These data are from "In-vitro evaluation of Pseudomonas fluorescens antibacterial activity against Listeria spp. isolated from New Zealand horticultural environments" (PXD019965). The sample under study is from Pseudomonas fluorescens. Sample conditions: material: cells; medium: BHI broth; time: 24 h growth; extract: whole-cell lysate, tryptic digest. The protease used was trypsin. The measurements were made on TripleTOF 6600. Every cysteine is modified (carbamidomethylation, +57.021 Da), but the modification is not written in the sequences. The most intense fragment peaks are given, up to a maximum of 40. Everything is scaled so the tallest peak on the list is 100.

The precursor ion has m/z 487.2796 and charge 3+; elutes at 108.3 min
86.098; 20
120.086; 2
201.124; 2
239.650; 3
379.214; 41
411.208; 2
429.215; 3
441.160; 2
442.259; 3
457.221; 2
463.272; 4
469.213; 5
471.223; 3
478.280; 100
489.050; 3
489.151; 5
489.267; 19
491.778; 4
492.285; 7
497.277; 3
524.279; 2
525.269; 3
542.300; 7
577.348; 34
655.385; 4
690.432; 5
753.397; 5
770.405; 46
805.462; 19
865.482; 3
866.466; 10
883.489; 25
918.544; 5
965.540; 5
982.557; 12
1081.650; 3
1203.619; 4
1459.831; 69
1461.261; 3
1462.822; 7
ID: LGGNSLLDLVVFGR
Est. probability: 99%
Modifications: none | Theoretical neutral mass: 1458.8195 Da | Backbone bonds with an ion: 7 of 13 | Observed mass: 1458.817 Da | Residues whose order the peaks leave open: L1-S5, F12-R14
Interpreted peaks:
| m/z | ion |
|---|---|
| 478.280 | y_4 |
| 1459.831 | precursor |
| 770.405 | b_8 |
| 379.214 | y_3 |
| 577.348 | y_5 |
| 883.489 | b_9 |
| 86.098 | Imm-L/I |
| 805.462 | y_7 |
| 982.557 | b_10 |
| 866.466 | b_9-NH3 |
| 542.300 | b_6 |
| 690.432 | y_6 |
| 918.544 | y_8 |
| 965.540 | b_10-NH3 |
| 655.385 | b_7 |
| 525.269 | b_6-NH3 |
| 865.482 | b_9-H2O |
| 429.215 | b_5 |
| 201.124 | int SL |
| 524.279 | b_6-H2O |